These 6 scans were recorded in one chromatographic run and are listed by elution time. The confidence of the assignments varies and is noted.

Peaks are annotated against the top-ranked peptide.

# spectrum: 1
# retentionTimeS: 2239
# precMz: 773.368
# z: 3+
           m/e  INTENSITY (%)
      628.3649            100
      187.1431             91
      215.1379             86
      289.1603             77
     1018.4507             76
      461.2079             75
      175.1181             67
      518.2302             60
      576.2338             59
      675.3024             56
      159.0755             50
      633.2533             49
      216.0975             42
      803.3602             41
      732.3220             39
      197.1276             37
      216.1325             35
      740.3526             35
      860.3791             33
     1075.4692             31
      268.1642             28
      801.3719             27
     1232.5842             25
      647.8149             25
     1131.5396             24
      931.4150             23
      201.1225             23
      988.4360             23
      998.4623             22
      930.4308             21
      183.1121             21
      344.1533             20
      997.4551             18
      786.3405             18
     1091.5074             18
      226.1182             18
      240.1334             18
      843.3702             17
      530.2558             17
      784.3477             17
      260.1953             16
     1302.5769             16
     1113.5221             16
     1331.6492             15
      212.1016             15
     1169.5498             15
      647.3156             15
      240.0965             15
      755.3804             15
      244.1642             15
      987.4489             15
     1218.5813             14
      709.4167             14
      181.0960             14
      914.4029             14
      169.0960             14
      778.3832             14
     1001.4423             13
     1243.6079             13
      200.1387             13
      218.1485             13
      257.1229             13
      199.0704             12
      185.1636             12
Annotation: -
Possible sequences: unknown

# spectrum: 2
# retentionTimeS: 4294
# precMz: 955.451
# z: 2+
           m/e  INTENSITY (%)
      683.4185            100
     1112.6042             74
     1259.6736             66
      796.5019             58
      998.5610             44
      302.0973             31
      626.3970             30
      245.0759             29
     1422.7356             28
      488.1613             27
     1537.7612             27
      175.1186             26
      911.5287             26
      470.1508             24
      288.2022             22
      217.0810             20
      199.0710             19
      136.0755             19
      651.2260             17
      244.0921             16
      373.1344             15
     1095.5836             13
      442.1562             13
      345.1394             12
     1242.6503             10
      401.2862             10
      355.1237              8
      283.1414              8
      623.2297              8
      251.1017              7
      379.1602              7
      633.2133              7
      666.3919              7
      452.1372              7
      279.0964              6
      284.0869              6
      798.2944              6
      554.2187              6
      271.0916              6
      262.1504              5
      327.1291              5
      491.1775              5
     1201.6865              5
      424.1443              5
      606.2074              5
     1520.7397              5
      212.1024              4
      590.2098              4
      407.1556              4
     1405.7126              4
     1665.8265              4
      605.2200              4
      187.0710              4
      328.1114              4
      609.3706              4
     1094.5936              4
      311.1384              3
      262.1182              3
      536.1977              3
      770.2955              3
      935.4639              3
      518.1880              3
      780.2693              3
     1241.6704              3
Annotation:
  136.08 imm. Y
  175.12 y1
  187.07 int EG
  217.08 a2
  244.09 int GAD
  245.08 b2
  251.10 int DY-CO
  262.12 int FN
  279.10 int DY
  283.14 int GPQ
  284.09 b3-H2O
  288.20 y2
  302.10 b3
  311.14 int YF
  345.14 a4
  355.12 b4-H2O
  373.13 b4
  401.29 y3
  407.16 int GADY
  470.15 b5-H2O
  488.16 b5
  609.37 y5-NH3
  623.23 a6
  626.40 y5
  633.21 b6-H2O
  651.23 b6
  666.39 y6-NH3
  683.42 y6
  770.30 a7
  796.50 y7
  798.29 b7
  911.53 y8
  998.56 y9
  1094.59 y10-H2O
  1095.58 y10-NH3
  1112.60 y10
  1241.67 y11-H2O
  1242.65 y11-NH3
  1259.67 y11
  1405.71 y12-NH3
  1422.74 y12
  1520.74 y13-NH3
  1537.76 y13
  1665.83 y15
Possible sequences: {"N(+0.98)EGADYFNSDIGPQILR": "secure, 99%"}

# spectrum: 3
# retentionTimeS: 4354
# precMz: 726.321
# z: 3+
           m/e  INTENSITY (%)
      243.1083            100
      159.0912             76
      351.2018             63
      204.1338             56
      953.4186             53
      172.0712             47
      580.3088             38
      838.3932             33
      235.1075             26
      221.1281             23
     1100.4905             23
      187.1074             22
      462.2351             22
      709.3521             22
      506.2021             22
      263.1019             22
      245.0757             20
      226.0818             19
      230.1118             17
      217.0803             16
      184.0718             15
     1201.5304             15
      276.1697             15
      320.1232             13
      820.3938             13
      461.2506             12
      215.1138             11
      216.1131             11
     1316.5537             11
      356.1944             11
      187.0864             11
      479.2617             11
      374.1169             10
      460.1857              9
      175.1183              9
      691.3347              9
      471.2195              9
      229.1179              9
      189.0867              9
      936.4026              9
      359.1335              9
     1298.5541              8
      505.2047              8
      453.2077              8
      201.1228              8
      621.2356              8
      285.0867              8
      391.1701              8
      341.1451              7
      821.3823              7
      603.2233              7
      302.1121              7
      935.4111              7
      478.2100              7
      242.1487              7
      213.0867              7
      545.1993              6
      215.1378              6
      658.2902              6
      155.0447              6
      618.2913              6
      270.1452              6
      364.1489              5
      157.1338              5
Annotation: -
Possible sequences: no reliable match

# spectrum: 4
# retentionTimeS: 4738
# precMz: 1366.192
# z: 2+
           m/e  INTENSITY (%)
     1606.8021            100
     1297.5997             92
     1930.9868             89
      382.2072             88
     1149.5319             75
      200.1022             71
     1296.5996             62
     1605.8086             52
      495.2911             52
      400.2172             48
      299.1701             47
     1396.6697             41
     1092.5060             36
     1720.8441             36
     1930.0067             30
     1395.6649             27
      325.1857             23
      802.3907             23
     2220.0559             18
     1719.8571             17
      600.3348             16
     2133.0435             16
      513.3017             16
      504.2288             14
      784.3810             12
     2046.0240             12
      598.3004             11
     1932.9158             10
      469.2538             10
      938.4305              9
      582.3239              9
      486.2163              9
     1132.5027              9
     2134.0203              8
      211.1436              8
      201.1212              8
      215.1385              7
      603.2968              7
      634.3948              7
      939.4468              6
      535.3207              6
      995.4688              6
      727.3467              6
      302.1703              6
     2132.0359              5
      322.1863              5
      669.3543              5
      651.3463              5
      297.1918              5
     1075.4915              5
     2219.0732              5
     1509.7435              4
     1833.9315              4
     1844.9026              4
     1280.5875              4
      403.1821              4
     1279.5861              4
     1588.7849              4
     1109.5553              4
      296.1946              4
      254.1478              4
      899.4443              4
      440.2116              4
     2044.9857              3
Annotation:
  200.10 b2
  201.12 int VT
  211.14 int PI
  215.14 int TL
  299.17 b3
  302.17 int TLS
  322.19 y2
  325.19 int PIN
  382.21 b4-H2O
  400.22 b4
  403.18 int LSSD
  440.21 int DPIN
  469.25 y3
  495.29 b5-H2O
  513.30 b5
  535.32 int PINPI
  582.32 b6-H2O
  598.30 y4
  600.33 b6
  634.39 int PINPIV
  669.35 b7-H2O
  727.35 y5
  784.38 b8-H2O
  802.39 b8
  899.44 b9
  938.43 y7
  1075.49 y9-NH3
  1092.51 y9
  1109.56 b11-NH3
  1132.50 y10-NH3
  1149.53 y10
  1296.60 y11
  1297.60 y11 M+1
  1395.66 y12
  1396.67 y12 M+1
  1588.78 y14-NH3
  1605.81 y14
  1606.80 y14 M+1
  1719.86 y15
  2044.99 y18
  2132.04 y19
  2219.07 y20
Possible sequences: {"(+57.02)-AAVTLSSDPINPIVFGPGPNEEFFR": "favoured, 75%"}

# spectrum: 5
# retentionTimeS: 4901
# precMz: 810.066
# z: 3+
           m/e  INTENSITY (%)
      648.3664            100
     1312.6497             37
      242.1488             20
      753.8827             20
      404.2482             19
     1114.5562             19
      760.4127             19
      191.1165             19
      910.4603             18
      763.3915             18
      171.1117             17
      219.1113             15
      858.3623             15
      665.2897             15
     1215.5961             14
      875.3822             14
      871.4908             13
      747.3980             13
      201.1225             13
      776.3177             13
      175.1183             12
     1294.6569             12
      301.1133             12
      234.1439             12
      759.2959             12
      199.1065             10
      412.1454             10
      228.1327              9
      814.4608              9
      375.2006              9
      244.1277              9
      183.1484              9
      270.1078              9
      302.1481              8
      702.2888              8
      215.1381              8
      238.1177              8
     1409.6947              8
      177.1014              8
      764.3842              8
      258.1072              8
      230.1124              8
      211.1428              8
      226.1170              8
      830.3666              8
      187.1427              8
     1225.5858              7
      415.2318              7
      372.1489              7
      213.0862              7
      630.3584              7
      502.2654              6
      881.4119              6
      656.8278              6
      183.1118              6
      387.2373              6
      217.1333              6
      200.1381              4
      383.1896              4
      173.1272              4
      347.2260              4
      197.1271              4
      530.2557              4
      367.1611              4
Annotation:
  171.11 int GL
  173.13 int LS-CO
  183.11 int LS-H2O
  191.12 a2
  199.11 int PT
  201.12 int LS
  213.09 int DP
  219.11 b2
  226.12 int QP
  228.13 int AGV
  234.14 y2
  242.15 int IQ
  258.11 int EAG
  301.11 int E(+57.02)N
  302.15 int PFG
  347.23 y3
  372.15 int NEAG
  404.25 y4
  415.23 int PFGL
  502.27 int PFGLS
  630.36 y6-H2O
  648.37 y6
  656.83 y12²⁺
  665.29 int PTGFFD
  759.30 b7-NH3
  763.39 y7
  776.32 b7
  858.36 b8-NH3
  875.38 b8
  910.46 y8
  1114.56 y10
  1215.60 y11
  1312.65 y12
Possible sequences: {"AFE(+57.02)NEAGVIQPTGFFDPFGLSK": "outside chance, 35%", "AFENE(+57.02)AGVIQPTGFFDPFGLSK": "outside chance, 35%"}

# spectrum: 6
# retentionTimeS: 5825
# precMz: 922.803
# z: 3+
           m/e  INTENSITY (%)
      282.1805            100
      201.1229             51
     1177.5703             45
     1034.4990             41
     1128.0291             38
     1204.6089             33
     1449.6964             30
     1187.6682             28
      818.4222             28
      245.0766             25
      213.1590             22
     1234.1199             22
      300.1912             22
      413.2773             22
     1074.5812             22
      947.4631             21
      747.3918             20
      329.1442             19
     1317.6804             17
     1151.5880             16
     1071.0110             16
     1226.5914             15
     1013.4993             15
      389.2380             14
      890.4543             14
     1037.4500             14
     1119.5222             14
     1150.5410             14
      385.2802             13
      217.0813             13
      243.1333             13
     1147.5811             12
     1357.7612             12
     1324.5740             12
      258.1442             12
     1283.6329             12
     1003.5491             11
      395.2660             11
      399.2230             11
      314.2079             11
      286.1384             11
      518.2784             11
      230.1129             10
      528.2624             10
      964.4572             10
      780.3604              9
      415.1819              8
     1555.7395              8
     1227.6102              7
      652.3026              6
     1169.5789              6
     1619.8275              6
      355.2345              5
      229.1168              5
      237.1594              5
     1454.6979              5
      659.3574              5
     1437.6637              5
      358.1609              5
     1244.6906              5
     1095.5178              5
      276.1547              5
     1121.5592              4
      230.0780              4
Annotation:
  201.12 b2
  213.16 int VL
  217.08 int SE
  229.12 int VE
  230.08 int ND
  230.11 int TQ
  243.13 int EL
  258.14 y2-H2O
  276.15 y2
  282.18 b3-H2O
  300.19 b3
  314.21 int TVL
  329.14 int VND
  358.16 int VEE
  385.28 a4
  389.24 y3
  395.27 b4-H2O
  413.28 b4
  518.28 y4
  659.36 y12²⁺
  747.39 y6
  818.42 y7
  947.46 y8
  1013.50 y18²⁺
  1034.50 y9
  1071.01 y19²⁺
  1119.52 y20-NH3²⁺
  1128.03 y20²⁺
  1147.58 y10
  1177.57 y21²⁺
  1204.61 y11
  1234.12 y22²⁺
  1283.63 y23²⁺
  1317.68 y12
  1437.66 y13-NH3
  1449.70 b13
  1454.70 y13
  1555.74 y14
  1619.83 b15
Possible sequences: {"VTVLVNDVEELTDIGLSEATQELEK with a sodium ion in place of a proton (+21.982 Da); the site is not settled": "probable, 90%"}

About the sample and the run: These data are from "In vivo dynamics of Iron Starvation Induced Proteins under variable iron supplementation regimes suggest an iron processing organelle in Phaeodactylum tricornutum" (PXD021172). Sample from Phaeodactylum tricornutum. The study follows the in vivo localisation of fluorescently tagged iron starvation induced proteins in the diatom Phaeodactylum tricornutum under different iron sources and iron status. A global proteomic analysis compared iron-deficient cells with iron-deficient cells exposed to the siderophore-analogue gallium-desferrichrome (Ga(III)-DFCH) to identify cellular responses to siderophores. Sample details: material: cells. Proteins were subjected to digestion with trypsin. The spectra were recorded on Q Exactive Plus.